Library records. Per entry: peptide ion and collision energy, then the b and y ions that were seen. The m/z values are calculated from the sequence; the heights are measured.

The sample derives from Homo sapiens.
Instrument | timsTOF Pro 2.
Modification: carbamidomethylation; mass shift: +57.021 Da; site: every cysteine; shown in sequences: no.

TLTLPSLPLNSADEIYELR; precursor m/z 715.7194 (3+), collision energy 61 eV
215.1390	29	b2
288.2030	25	y2
316.1867	100	b3
417.2456	22	y3
429.2708	32	b4
580.3090	29	y4
613.3555	17	b6
693.3930	28	y5
710.3594	26	y12++
726.4396	16	b7
822.4356	32	y6
858.9438	15	y15++
937.4625	24	y7
1008.4996	5	y8
1050.6194	17	b10
1095.5317	37	y9
1137.6514	10	b11
1209.5746	34	y10
1322.6587	27	y11
1419.7114	29	y12
1716.8802	3	y15

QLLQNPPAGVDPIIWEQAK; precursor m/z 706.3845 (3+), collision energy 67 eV
242.1499	45	b2
346.2085	54	y3
355.2340	63	b3
475.2511	66	y4
483.2926	33	b4
597.3355	100	b5
661.3304	92	y5
694.3882	28	b6
774.4145	63	y6
791.4410	61	b7
887.4985	24	y7
984.5513	67	y8
1099.5782	41	y9
1133.5950	78	b11
1255.6681	62	y11

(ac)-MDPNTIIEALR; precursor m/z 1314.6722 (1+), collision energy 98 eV
288.2030	39	y2
289.0853	27	b2
359.2401	59	y3
386.1380	14	b3
488.2827	18	y4
500.1810	13	b4
601.2286	81	b5
601.3668	15	y5
714.3127	13	b6
714.4509	9	y6
815.4985	11	y7
827.3968	14	b7
929.5414	9	y8
1026.5942	100	y9
1141.6212	2	y10

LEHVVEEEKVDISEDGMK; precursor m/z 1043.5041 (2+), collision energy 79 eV
278.1533	52	y2
335.1747	59	y3
380.1928	71	b3
450.2017	39	y4
479.2613	56	b4
578.3297	30	b5
666.2763	43	y6
779.3604	50	y7
894.3873	17	y8
965.4575	41	b8
1192.6208	16	b10
1420.7318	9	b12
1607.7469	11	y14
1706.8153	100	y15

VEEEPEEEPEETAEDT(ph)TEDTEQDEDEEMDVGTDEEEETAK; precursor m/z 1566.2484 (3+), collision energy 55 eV
147.1128	100	y1
218.1499	28	y2
319.1976	21	y3
358.1609	26	b3
448.2402	34	y4
487.2035	27	b4
577.2828	24	y5
584.2562	43	b5
706.3254	14	y6
713.2988	18	b6
835.3680	19	y7
842.3414	18	b7
950.3949	18	y8
971.3840	29	b8
1068.4368	15	b9
1108.4641	18	y10
1164.4449	6	y20++
1197.4794	28	b10
1322.5594	11	y12
1326.5220	34	b11
1427.5697	22	b12
1498.6068	12	b13
1535.5480	18	y26++
1627.6493	29	b14
1686.1116	14	y29++
1742.6763	28	b15
1750.6329	15	y30++
1815.1542	11	y31++
1826.7120	5	y16
1863.6805	18	y32++
1928.2019	3	y33++

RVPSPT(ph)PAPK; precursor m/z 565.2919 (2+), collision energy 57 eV
244.1656	100	y2
256.1768	37	b2
315.2027	11	y3
353.2296	7	b3
412.2554	24	y4
440.2616	55	b4
537.3143	12	b5
690.3222	16	y6
718.3284	6	b6
874.4070	2	y8
886.4183	15	b8

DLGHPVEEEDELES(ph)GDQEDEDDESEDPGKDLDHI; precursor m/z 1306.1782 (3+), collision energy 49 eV
132.1019	21	y1
229.1183	15	b2
269.1608	31	y2
384.1878	13	y3
399.2112	11	y7++
423.1987	47	b4
447.7376	26	y8++
497.2718	27	y4
505.2511	18	y9++
520.2514	31	b5
561.2409	24	b10++
569.7724	2	y10++
612.2988	36	y5
613.2884	45	y11++
619.3198	21	b6
677.8097	16	y12++
682.3043	21	b12++
735.3232	21	y13++
740.3937	6	y6
748.3624	23	b7
792.8366	18	y14++
797.4152	11	y7
830.3247	5	b14++
857.3579	15	y15++
877.4050	12	b8
894.4680	100	y8
914.8714	11	y16++
979.3927	23	y17++
980.3782	16	b17++
1006.4476	11	b9
1009.4949	42	y9
1043.4220	26	y18++
1044.8995	13	b18++
1100.9354	14	y19++
1102.4130	7	b19++
1121.4746	10	b10
1129.4462	16	y20++
1138.5375	11	y10
1166.9343	16	b20++
1212.9454	5	y21++
1225.5696	9	y11
1250.5172	35	b11
1281.9612	10	b22++
1354.6121	11	y12
1363.6012	21	b12
1454.5198	11	b25++
1456.0435	16	y25++
1469.6390	17	y13
1492.6438	14	b13
1560.5597	6	b27++
1584.6660	6	y14
1659.6422	11	b14
1699.1416	12	y29++
1713.7086	15	y15
1716.6636	10	b15
1747.6680	5	y30++
1824.6869	9	b32++
1828.7356	10	y16
1831.6906	7	b16
1957.7781	2	y17
1959.7491	5	b17